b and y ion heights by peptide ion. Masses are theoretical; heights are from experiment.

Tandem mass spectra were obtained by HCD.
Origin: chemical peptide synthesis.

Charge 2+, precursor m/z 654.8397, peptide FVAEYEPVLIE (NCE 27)
148.060 60 y1
247.144 16 b2
261.145 85 y2
374.229 7 y3
447.224 13 b4
570.350 27 y5
610.287 10 b5
739.330 49 b6
836.383 18 b7
935.451 97 b8
1048.535 100 b9
1161.604 8 y10

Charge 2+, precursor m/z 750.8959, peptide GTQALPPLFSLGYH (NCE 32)
156.077 15 y1
287.135 26 b3
358.172 51 b4
376.162 6 y3
471.256 16 b5
489.246 6 y4
515.771 9 y9(2+)
576.278 10 y5
723.346 5 y6
933.483 10 y8
1012.546 6 b10
1030.536 100 y9
1143.620 5 y10

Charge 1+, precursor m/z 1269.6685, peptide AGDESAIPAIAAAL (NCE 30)
203.139 6 y2
244.093 8 b3
373.135 18 b4
460.167 14 b5
531.205 82 b6
626.387 100 y7
644.289 48 b7
739.471 6 y8
741.341 7 b8
812.378 25 b9
925.463 8 b10
996.500 9 b11
1067.537 5 b12
1138.574 4 b13

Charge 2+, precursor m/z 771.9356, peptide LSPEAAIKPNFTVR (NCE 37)
175.119 19 y1
201.123 5 b2
375.235 4 y3
431.251 4 y7(2+)
454.266 9 b9(2+)
522.303 3 y4
558.830 11 y10(2+)
569.293 6 b6
623.351 5 y11(2+)
671.878 19 y12(2+)
715.394 8 y13(2+)
733.399 100 y6
861.494 51 y7
974.578 35 y8
1045.615 28 y9
1116.652 26 y10
1245.695 16 y11
1342.748 13 y12